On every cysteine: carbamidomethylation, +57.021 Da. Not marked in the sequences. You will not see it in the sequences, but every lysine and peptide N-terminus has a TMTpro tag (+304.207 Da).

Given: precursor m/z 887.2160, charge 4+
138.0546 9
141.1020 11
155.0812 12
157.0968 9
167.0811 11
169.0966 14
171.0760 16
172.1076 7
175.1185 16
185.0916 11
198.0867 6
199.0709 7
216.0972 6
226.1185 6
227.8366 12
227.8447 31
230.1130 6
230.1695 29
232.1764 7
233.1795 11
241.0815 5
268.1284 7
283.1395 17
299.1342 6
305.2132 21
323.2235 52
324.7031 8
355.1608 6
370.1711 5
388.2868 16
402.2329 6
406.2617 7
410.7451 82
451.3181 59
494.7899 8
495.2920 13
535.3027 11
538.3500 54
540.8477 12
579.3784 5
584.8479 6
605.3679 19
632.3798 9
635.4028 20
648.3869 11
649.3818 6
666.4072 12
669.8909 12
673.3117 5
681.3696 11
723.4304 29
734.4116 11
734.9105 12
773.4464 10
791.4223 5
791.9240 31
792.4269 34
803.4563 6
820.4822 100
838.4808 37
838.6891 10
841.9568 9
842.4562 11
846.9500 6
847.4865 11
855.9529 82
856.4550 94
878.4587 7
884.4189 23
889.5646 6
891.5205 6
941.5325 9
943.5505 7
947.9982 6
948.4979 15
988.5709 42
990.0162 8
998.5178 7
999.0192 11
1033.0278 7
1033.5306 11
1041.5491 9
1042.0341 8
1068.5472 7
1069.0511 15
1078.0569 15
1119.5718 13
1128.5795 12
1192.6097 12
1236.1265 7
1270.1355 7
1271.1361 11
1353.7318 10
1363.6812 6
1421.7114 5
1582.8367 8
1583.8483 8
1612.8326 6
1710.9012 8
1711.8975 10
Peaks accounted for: 141.1020 (int PA-CO); 155.0812 (int PG); 157.0968 (int PS-CO); 167.0811 (int PS-H2O); 169.0966 (int PA); 185.0916 (int PS); 198.0867 (int QS-H2O); 216.0972 (int QS); 226.1185 (int QP); 230.1130 (int TQ); 283.1395 (int PGQ); 305.2132 (tag ion); 324.7031 (y_3-H2O(2+)); 370.1711 (int PGQS); 402.2329 (y_5-NH3(2+)); 406.2617 (b_1); 410.7451 (y_5(2+)); 451.3181 (y_1); 494.7899 (y_7(2+)); 495.2920 (y_7(2+) M+1); 535.3027 (b_2); 538.3500 (y_2); 540.8477 (b_4(2+)); 605.3679 (b_5(2+)); 648.3869 (b_3); 649.3818 (y_3-NH3); 666.4072 (y_3); 669.8909 (b_6(2+)); 723.4304 (y_4); 734.4116 (b_7(2+)); 734.9105 (b_7(2+) M+1); 791.9240 (b_8(2+)); 792.4269 (b_8(2+) M+1); 803.4563 (y_5-NH3); 820.4822 (y_5); 846.9500 (b_9-H2O(2+)); 855.9529 (b_9(2+)); 856.4550 (b_9(2+) M+1); 891.5205 (y_6); 947.9982 (b_11(2+)); 948.4979 (b_11(2+) M+1); 988.5709 (y_7); 998.5178 (b_12(2+)); 999.0192 (b_12(2+) M+1); 1033.0278 (b_13-H2O(2+)); 1033.5306 (b_13-NH3(2+)); 1042.0341 (b_13(2+)); 1068.5472 (b_14-H2O(2+)); 1069.0511 (b_14-H2O(2+) M+1); 1119.5718 (b_15-NH3(2+)); 1270.1355 (b_18-H2O(2+)); 1582.8367 (b_8); 1583.8483 (b_8 M+1); 1710.9012 (b_9); 1711.8975 (b_9 M+1)
Proposed sequence: TEIKEEEDQPSTSATQSSPAPGQSK at M+1, 80%; TEIKEEEDQPSTSATQ(deam)SSPAPGQSK, 5%
Precursor neutral mass: 3544.835 Da (M+1 peak)

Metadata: The sample was sourced from Homo sapiens. Recorded for this sample: method: TMTpro 18-plex, Orbitrap HCD MS2. Protease: trypsin. The method of fragmentation was HCD.